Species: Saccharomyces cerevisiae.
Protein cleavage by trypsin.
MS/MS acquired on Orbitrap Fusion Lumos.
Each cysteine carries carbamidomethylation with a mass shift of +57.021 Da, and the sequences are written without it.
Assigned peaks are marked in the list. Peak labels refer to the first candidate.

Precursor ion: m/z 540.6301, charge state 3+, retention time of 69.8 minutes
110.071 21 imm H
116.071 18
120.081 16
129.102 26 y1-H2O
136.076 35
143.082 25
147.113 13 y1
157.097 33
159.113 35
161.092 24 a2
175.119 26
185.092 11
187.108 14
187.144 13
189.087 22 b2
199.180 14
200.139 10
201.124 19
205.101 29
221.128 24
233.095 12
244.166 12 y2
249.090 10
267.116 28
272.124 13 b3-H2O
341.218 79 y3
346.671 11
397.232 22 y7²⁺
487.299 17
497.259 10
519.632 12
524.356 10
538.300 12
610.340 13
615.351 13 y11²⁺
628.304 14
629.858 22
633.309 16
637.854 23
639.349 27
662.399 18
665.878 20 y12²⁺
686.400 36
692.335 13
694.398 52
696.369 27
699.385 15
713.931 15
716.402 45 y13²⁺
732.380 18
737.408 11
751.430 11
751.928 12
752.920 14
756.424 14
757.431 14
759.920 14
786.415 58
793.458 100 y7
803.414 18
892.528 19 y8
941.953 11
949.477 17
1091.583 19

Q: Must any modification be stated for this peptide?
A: None to report.

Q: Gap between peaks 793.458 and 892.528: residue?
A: The match is valine (V): gap 99.070, residue mass 99.068.

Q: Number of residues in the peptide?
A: Length: 15 residues.

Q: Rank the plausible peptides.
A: STTTSLHVPNLQPPK (secure)

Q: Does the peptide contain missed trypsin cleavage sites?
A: No.